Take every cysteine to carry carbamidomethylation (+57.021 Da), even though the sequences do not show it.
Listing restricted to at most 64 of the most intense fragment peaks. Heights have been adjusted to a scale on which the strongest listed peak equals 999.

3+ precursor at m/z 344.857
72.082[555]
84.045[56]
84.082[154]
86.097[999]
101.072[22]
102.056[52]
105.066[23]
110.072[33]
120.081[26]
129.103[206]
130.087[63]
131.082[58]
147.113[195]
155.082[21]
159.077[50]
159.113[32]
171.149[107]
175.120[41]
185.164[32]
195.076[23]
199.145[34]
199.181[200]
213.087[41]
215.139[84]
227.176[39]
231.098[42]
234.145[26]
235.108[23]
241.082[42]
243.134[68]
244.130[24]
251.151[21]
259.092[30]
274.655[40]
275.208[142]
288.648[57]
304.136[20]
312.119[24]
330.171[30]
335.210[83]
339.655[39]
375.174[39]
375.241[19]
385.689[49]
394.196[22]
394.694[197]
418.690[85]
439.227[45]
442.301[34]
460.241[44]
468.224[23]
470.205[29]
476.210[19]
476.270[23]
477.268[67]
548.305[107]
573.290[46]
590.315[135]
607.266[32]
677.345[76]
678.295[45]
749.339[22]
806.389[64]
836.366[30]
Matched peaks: 147.113 y1+ +K; 275.208 y2+ +K; 477.268 y4+ +SD; 548.305 y5+ +A; 274.655 y5++; 677.345 y6+ +E; 806.389 y7+ +E; 460.241 y8++ +I; 227.176 b2+ +LI; 129.103 y1-H2O+; 130.087 y1-NH3+; 330.171 y6-H2O++; 394.694 y7-H2O++; 199.181 a2+; 131.082 AS-CO internal; 159.077 AS internal; 215.139 IE-CO internal; 231.098 EE-CO internal; 241.082 EE-H2O internal; 243.134 IE internal; 244.130 DK internal; 259.092 EE internal; 84.045 imm. E-H2O; 84.082 imm. K-NH3; 86.097 imm. L/I; 102.056 imm. E
Top candidate: LIEEASDKK, 0.99
Formula: C44H77N11O17 | Monoisotopic mass: 1031.5499 Da | Intensity explained: 61% | Bonds covered: 7 of 8 | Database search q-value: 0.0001 | Protein: rRNA-processing protein EBP2 (EBP2, P36049) | Protein positions: 292-300 | Observed mass: 1031.549 Da

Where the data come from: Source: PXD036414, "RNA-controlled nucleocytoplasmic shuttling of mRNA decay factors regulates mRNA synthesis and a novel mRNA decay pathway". Material from Saccharomyces cerevisiae was analysed. Recorded for this sample: treatment: anti-FLAG pull-down (bait Xrn1-FLAG); extract: SDS-PAGE in-gel tryptic digest. The protein sample was treated with trypsin for digestion. MS instrument: Q Exactive | fragmentation: HCD.